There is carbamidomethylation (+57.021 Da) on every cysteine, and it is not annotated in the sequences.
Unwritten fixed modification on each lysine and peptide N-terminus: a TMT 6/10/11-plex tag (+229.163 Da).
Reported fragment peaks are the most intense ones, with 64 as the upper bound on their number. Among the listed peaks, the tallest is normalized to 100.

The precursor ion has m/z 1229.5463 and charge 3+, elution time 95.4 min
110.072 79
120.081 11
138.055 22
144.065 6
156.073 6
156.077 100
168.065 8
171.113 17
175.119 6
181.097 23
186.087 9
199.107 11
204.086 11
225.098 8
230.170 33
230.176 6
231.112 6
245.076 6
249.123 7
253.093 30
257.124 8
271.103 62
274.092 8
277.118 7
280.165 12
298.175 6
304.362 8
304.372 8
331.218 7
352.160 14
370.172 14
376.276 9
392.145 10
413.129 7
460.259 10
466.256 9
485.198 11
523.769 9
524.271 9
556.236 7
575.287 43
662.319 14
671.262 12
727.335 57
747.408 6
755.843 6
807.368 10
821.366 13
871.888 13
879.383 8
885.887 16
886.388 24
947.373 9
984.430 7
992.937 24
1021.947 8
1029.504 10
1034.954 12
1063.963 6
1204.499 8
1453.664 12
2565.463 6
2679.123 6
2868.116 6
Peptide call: TEDSIRDYEDGMEVDTTPTVAGQFEDADVDH (0.99)
Mods: only the fixed ones
Precursor error: +3.2 ppm
Explained intensity: 80%
Bond coverage: 18 of 30
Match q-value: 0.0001
Observed mass: 3685.617 Da
Order not shown by the fragments: I5-R6, Y8-D10, V14-D15, T16-Q23, F24-E25
What each peak is:
110.072 79 immonium H
120.081 11 immonium F
138.055 22 ?
144.065 6 ?
156.073 6 ?
156.077 100 y1
168.065 8 ?
171.113 17 int VA
175.119 6 ?
181.097 23 int TP-H2O
186.087 9 int GQ
199.107 11 int TP
204.086 11 ?
225.098 8 ?
230.170 33 whole tag
230.176 6 ?
231.112 6 ?
245.076 6 int ED
249.123 7 int FE-CO
253.093 30 y2-H2O
257.124 8 int AGQ
271.103 62 y2
274.092 8 ?
277.118 7 int FE
280.165 12 int PTV-H2O
298.175 6 int PTV
304.362 8 ?
304.372 8 ?
331.218 7 b1
352.160 14 y3-H2O
370.172 14 y3
376.276 9 ?
392.145 10 int FED
413.129 7 ?
460.259 10 b2
466.256 9 b6++
485.198 11 y4
523.769 9 b7++
524.271 9 b7++ iso1
556.236 7 y5
575.287 43 b3
662.319 14 b4
671.262 12 y6
727.335 57 b10++
747.408 6 ?
755.843 6 b11++
807.368 10 ?
821.366 13 b12++
871.888 13 ?
879.383 8 ?
885.887 16 b13++
886.388 24 b13++ iso1
947.373 9 y8
984.430 7 b15-NH3++
992.937 24 b15++
1021.947 8 ?
1029.504 10 b7-NH3
1034.954 12 b16-NH3++
1063.963 6 ?
1204.499 8 ?
1453.664 12 b10
2565.463 6 ?
2679.123 6 ?
2868.116 6 ?

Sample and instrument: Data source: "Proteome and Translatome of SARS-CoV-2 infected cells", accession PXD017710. Origin (species): Homo sapiens. Digestion protease: trypsin. Data were collected with HCD fragmentation on Q Exactive HF.